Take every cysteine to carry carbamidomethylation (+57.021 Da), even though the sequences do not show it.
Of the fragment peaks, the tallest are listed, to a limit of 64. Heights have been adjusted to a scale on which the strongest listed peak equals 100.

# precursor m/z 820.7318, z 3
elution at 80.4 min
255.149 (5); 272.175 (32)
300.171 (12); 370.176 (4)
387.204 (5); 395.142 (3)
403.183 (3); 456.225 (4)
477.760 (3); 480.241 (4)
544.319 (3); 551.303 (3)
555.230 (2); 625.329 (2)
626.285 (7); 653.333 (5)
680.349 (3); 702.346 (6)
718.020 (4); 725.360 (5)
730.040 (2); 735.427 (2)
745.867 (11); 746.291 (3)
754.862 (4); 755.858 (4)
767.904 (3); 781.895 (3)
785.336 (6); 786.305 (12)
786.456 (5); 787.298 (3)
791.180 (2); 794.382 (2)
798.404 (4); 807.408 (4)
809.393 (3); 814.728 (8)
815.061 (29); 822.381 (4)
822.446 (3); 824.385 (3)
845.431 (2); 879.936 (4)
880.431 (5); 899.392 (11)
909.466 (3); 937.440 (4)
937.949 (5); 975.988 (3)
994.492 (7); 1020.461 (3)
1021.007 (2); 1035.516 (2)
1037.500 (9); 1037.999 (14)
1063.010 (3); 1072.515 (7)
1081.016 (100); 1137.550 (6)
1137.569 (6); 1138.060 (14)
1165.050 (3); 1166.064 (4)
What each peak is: y6 at 626.285; y7 at 786.305; y8 at 899.392; y14²⁺ at 754.862; y16²⁺ at 879.936; y17²⁺ at 937.440; y19²⁺ at 1037.500; y20²⁺ at 1081.016; y21²⁺ at 1137.550; b2 at 300.171; b3 at 387.204; b6 at 702.346; y20-NH3²⁺ at 1072.515; b4-H2O at 456.225; b17-NH3²⁺ at 937.949; a2 at 272.175; precursor-H2O³⁺ at 814.728; precursor-NH3³⁺ at 815.061; internal SSID at 403.183; y16²⁺ 13C at 880.431; y19²⁺ 13C at 1037.999; y21²⁺ 13C at 1138.060
Possible sequences:
- WISSIDIHPLGDNILCGGYDSK, probability 0.45
- WISSIDIHPLGDNIICGGYDSK, probability 0.45
Measured neutral mass: 2459.174 Da

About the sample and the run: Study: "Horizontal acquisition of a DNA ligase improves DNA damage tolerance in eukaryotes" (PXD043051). The sample was taken from Adineta vaga. Conditions of this sample: material: whole animal soluble protein extract. Enzymatic digestion was performed using trypsin. Measurements were performed with timsTOF Pro as the instrument.